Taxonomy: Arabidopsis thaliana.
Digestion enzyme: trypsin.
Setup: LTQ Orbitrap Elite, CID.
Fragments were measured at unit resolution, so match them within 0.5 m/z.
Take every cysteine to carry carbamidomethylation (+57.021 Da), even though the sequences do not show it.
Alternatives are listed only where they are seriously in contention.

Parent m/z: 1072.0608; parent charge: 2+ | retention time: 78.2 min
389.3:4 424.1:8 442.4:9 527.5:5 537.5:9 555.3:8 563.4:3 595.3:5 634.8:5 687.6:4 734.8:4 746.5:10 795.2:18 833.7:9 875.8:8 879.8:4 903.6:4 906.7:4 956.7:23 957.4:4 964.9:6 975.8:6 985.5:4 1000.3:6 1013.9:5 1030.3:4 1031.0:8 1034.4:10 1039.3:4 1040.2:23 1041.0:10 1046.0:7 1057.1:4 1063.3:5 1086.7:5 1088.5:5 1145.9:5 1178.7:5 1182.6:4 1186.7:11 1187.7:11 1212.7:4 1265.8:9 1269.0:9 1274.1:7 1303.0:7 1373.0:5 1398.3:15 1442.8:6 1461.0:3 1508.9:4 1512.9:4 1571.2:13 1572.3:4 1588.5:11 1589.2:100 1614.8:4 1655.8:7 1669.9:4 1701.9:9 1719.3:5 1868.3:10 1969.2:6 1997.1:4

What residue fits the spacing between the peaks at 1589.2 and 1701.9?
The interval measures 112.7 and matches leucine or isoleucine (L/I), residue mass 113.1.

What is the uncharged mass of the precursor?
The neutral mass is 2142.107 Da, from (m/z − 1.00728) × 2.

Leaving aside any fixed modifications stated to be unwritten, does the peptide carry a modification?
Modifications to report: none.

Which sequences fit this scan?
* SGSPLIPLAEFREPEIMEK (prob. 0.99)

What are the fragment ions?
mz,ion
746.5,y6
875.8,y7
1178.7,y9
1589.2,y13
795.2,y13^2+
1701.9,y14
956.7,y16^2+
1000.3,y17^2+
442.4,b5
555.3,b6
1269.0,b12
1868.3,b17
1997.1,b18
389.3,y3-H2O
537.5,b6-H2O
1719.3,b16-H2O
527.5,a6
1969.2,a18
1063.3,precursor-H2O^2+

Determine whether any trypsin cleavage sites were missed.
1 found, after R12.

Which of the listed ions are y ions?
y6, y7, y9, y13, y14, y16 and y17.